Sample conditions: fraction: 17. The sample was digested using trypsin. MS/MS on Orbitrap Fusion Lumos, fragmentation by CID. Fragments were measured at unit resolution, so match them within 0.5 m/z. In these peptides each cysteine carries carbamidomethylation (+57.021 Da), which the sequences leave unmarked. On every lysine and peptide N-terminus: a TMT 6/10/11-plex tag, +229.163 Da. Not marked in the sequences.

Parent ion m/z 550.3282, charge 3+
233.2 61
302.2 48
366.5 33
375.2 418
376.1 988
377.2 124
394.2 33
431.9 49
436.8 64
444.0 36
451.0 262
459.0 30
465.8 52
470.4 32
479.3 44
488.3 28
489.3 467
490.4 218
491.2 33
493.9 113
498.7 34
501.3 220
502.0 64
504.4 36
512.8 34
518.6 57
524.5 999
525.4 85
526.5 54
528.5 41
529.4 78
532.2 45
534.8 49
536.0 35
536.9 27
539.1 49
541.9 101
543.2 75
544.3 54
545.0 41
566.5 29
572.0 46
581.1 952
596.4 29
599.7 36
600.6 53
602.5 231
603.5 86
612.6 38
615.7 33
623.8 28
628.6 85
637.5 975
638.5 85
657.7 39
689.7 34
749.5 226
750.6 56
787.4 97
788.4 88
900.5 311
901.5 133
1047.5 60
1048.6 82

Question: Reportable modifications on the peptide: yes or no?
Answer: Yes, the peptide is modified: oxidation on M7.

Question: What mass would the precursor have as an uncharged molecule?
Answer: It comes to 1647.963 Da, via (m/z − 1.00728) × 3.

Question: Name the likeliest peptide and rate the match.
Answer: TLNNDIM(+15.99)LIK [99%]

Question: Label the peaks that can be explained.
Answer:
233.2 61 none
302.2 48 none
366.5 33 none
375.2 418 y4^2
376.1 988 y1
377.2 124 y1 M+1
394.2 33 none
431.9 49 y5^2
436.8 64 none
444.0 36 none
451.0 262 b6^2
459.0 30 none
465.8 52 none
470.4 32 none
479.3 44 none
488.3 28 none
489.3 467 y2
490.4 218 none
491.2 33 none
493.9 113 none
498.7 34 none
501.3 220 none
502.0 64 none
504.4 36 none
512.8 34 none
518.6 57 none
524.5 999 b7^2
525.4 85 none
526.5 54 none
528.5 41 none
529.4 78 none
532.2 45 none
534.8 49 none
536.0 35 none
536.9 27 none
539.1 49 none
541.9 101 none
543.2 75 none
544.3 54 none
545.0 41 none
566.5 29 none
572.0 46 none
581.1 952 b8^2
596.4 29 none
599.7 36 none
600.6 53 none
602.5 231 y3
603.5 86 none
612.6 38 none
615.7 33 none
623.8 28 none
628.6 85 b9-H2O^2
637.5 975 b9^2
638.5 85 none
657.7 39 none
689.7 34 none
749.5 226 y4
750.6 56 y4 M+1
787.4 97 b5
788.4 88 none
900.5 311 b6
901.5 133 b6 M+1
1047.5 60 b7
1048.6 82 none